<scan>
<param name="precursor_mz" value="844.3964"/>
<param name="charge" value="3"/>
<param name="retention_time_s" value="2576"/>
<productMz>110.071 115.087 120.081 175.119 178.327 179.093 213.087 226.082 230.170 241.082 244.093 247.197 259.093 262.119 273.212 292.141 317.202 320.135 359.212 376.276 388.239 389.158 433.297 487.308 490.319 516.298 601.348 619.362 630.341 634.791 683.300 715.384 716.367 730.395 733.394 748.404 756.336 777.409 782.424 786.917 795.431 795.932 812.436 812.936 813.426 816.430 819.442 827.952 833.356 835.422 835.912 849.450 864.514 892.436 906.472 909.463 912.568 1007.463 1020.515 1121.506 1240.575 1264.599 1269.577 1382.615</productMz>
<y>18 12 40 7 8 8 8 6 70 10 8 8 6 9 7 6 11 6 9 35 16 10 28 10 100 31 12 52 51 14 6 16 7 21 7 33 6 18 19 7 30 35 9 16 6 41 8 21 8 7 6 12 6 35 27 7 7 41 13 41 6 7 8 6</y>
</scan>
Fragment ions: y3 at 490.32, whole tag at 230.17, y4 at 619.36, b4 at 630.34, b8 at 1121.51, b7 at 1007.46, Imm-F at 120.08, b6 at 892.44, y1 at 376.28, y5 at 748.40, b3 at 516.30, y2 at 433.30, y7 at 906.47, y5-H2O at 730.40, b5 at 777.41, b2 at 388.24, y8 at 1020.52, y6 at 849.45, y4-H2O at 601.35, b1 at 317.20, internal EE-H2O at 241.08, internal NF at 262.12, internal NE at 244.09, b10 at 1382.62, internal NE-H2O at 226.08, internal EE at 259.09
Match: (tmt)-SAQNFDDNFNENGTEEGGK(tmt) (secure)
Formula: C100[13C]8H161N27[15N]2O41
Monoisotopic mass: 2530.1614 Da
Precursor mass error: +2.4 ppm
Explained intensity: 63%
Cleavages seen: 17 of 18
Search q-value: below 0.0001
Taxon: Mus musculus
Observed mass: 2530.167 Da
Order not shown by the fragments: F9-N10

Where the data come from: Sample from Mus musculus. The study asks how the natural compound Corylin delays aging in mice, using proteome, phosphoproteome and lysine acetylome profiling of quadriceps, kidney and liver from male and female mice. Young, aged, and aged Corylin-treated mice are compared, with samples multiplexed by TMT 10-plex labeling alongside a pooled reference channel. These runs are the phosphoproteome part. Experimental condition: strain: C57BL/6J; material: quadriceps muscle; extract: TiO2 phosphopeptide enrichment (acetyl-lysine flow-through); sex: male; mixed groups: young, aged, aged + Corylin, pooled reference. The peptides result from digestion with trypsin. Spectra from Orbitrap Fusion Lumos.